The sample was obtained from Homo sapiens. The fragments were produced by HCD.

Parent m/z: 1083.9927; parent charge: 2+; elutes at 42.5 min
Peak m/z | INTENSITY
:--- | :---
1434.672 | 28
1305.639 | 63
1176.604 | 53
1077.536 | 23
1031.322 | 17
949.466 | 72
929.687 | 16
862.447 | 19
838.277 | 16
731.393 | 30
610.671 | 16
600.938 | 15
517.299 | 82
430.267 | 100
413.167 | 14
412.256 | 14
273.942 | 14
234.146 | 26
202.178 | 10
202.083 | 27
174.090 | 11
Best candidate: NSLDDSTEEVQSMDVSPVSK
Assignment confidence: confident
Other contenders: none in contention
PTMs: none | Calculated mass: 2165.9634 Da | Backbone bonds with an ion: 11 of 19 | From protein: MAP7 domain-containing protein 2 (MAP7D2, Q96T17) | Location: 635-654 | Taxon: Homo sapiens | Observed mass: 2165.971 Da | Order not fixed by the main ion series: N1-S2, L3-T7, D14-V15, P17-V18, S19-K20
Interpreted peaks: a2 174.090; b2 202.083; y2 234.146; y4-H2O 412.256; b4-NH3 413.167; y4 430.267; y5 517.299; y7 731.393; y8 862.447; y9 949.466; y10 1077.536; y11 1176.604; y12 1305.639; y13 1434.672